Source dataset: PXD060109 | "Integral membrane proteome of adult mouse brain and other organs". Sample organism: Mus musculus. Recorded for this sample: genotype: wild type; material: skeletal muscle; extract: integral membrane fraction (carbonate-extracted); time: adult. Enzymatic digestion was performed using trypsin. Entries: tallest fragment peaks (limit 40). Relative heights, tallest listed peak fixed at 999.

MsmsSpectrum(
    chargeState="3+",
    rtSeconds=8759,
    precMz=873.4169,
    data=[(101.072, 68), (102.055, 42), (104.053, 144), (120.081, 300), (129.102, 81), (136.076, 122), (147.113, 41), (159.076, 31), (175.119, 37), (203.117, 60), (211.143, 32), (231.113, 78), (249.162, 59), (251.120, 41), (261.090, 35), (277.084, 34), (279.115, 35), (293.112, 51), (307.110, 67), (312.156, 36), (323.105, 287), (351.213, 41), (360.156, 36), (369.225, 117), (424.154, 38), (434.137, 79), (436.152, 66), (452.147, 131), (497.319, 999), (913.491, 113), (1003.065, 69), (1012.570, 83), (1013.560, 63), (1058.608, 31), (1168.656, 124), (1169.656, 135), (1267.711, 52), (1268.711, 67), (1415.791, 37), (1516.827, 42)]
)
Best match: [+27.9949]-FM[+15.9949]EYEMDLTFVGVVGMLDPPRK, 0.30; else [+27.9949]-FMEYEM[+15.9949]DLTFVGVVGMLDPPRK, 0.05; else something else, 0.65
Localization is not certain.
Observed mass: 2617.229 Da
Labelled peaks under the best match: 102.055 = Imm-E, 104.053 = Imm-M, 120.081 = Imm-F, 129.102 = y1-H2O, 136.076 = Imm-Y, 147.113 = y1, 249.162 = y4++, 261.090 = int. EM, 277.084 = int. M[+15.9949]E, 293.112 = int. EY, 323.105 = b2, 351.213 = int. PPR, 360.156 = int. MDL, 424.154 = a3, 434.137 = b3-H2O, 452.147 = b3, 497.319 = y4, 913.491 = y8, 1012.570 = y9, 1168.656 = y11, 1169.656 = y11 iso1, 1267.711 = y12, 1268.711 = y12 iso1